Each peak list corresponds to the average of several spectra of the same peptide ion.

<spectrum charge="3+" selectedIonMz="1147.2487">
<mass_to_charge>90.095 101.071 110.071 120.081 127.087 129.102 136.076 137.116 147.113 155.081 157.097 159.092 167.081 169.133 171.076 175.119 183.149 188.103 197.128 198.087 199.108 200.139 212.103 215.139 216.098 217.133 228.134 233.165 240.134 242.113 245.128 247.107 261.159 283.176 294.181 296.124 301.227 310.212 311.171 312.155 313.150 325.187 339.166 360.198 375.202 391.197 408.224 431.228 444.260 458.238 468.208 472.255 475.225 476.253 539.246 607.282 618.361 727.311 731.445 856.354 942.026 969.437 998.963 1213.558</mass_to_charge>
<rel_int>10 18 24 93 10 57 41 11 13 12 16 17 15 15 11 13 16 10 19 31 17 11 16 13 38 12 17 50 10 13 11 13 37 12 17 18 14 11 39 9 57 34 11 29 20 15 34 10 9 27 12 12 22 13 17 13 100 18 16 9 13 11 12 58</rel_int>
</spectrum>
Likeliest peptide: FLNTLYTM(ox)GPSPEPNMT(ac)ILWSEKLPLNFK
ID confidence: 45%
Next best: FLNTLYTMGPSPEPNM(ox)T(ac)ILWSEKLPLNFK - 40%
The site of the modification is ambiguous.
Source protein: Formate acetyltransferase 1 (pflB, P09373) | Species: Escherichia coli
Peak annotations for the leading candidate: y5 (618.361) | Imm-F (120.081) | y1-H2O (129.102) | a2 (233.165) | Imm-Y (136.076) | b2 (261.159) | y3 (408.224) | int(PLN) (325.187) | b4-H2O (458.238) | b3 (375.202) | y2 (294.181) | Imm-W (159.092) | y6 (731.445) | y3-NH3 (391.197) | b4 (476.253) | int(GPS) (242.113) | y1 (147.113) | int(PLNF) (472.255) | int(GPSP) (339.166)

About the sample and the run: The sample was taken from Escherichia coli. MS/MS fragmentation: HCD.